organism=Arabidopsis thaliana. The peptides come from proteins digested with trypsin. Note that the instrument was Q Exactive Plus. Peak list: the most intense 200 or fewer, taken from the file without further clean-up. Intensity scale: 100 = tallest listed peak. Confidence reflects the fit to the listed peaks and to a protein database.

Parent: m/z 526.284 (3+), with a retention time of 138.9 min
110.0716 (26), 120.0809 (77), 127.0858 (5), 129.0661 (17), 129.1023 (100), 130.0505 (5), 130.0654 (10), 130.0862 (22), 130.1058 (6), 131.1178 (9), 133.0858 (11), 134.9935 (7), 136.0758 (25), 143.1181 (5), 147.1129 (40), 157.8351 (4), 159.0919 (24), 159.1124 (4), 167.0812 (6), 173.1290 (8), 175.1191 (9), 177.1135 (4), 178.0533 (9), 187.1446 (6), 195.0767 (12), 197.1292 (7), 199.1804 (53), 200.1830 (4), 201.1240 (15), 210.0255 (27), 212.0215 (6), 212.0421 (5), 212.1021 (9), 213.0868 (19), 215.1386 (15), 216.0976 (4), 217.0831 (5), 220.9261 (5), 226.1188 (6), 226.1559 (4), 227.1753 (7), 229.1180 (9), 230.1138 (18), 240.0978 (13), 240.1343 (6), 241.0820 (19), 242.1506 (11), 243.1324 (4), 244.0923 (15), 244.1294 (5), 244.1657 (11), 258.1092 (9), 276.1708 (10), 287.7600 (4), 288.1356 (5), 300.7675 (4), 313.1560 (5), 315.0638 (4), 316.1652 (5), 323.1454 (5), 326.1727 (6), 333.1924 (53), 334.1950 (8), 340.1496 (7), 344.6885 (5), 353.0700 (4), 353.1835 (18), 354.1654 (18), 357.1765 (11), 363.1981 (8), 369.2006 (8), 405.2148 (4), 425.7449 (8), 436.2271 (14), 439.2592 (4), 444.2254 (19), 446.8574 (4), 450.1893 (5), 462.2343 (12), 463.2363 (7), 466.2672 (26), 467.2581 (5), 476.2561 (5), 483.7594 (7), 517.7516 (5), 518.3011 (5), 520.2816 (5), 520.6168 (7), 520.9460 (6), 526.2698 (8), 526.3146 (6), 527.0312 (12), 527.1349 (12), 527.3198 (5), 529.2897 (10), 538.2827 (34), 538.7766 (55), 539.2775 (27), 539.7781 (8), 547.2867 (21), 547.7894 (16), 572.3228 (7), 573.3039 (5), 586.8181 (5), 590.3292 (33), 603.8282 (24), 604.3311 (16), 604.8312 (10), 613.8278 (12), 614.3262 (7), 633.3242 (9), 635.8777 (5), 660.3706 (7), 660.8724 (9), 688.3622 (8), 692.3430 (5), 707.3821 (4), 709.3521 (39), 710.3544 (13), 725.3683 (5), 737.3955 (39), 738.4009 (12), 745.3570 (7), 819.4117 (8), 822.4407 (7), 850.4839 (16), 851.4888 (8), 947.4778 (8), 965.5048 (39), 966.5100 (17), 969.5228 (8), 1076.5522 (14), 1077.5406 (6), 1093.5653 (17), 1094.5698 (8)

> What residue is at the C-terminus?
K, that is, lysine.

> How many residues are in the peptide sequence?
Number of residues: 12.

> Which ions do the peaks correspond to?
147.1129 -> y(1) +K | 333.1924 -> y(2) +W | 462.2343 -> y(3) +E | 590.3292 -> y(4) +K | 737.3955 -> y(5) +F | 369.2006 -> y(5)^2 | 850.4839 -> y(6) +L | 425.7449 -> y(6)^2 | 965.5048 -> y(7) +D | 1093.5653 -> y(8) +Q | 547.2867 -> y(8)^2 | 603.8282 -> y(9)^2 +I | 660.3706 -> y(10)^2 +L | 258.1092 -> b(2) +QE | 129.1023 -> y(1)-H2O | 130.0862 -> y(1)-NH3 | 316.1652 -> y(2)-NH3 | 444.2254 -> y(3)-H2O | 572.3228 -> y(4)-H2O | 573.3039 -> y(4)-NH3 | 538.2827 -> y(8)-H2O^2 | 538.7766 -> y(8)-NH3^2 | 240.0978 -> b(2)-H2O | 241.0820 -> b(2)-NH3 | 353.1835 -> b(3)-H2O | 354.1654 -> b(3)-NH3 | 466.2672 -> b(4)-H2O | 709.3521 -> b(6)-H2O | 822.4407 -> b(7)-H2O | 613.8278 -> b(10)-H2O^2 | 230.1138 -> a(2) | 520.2816 -> prec-H2O^3 | 199.1804 -> internal LI-CO | 201.1240 -> internal DL-CO | 215.1386 -> internal EL-CO | 216.0976 -> internal QD-CO | 227.1753 -> internal LI | 229.1180 -> internal DL | 242.1506 -> internal IQ | 243.1324 -> internal EL | 244.0923 -> internal QD | 276.1708 -> internal FK | 357.1765 -> internal IQD | 405.2148 -> internal FKE | 120.0809 -> imm(F) | 159.0919 -> imm(W) | 200.1830 -> internal LI-CO 13C | 334.1950 -> y(2) 13C | 463.2363 -> y(3) 13C | 520.6168 -> prec-H2O^3 13C | 539.2775 -> y(8)-NH3^2 13C | 539.7781 -> y(8)-NH3^2 13C2 | 547.7894 -> y(8)^2 13C | 604.3311 -> y(9)^2 13C | 604.8312 -> y(9)^2 13C2 | 614.3262 -> b(10)-H2O^2 13C | 660.8724 -> y(10)^2 13C | 710.3544 -> b(6)-H2O 13C | 738.4009 -> y(5) 13C | 851.4888 -> y(6) 13C | 966.5100 -> y(7) 13C | 1094.5698 -> y(8) 13C

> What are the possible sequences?
- QELIQDLFKEWK (prob. 0.99)

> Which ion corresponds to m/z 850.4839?
The peak at m/z 850.4839 is y(6): the last 6 residues (LFKEWK), charge 1+.

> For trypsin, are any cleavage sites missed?
Yes, 1: after K9.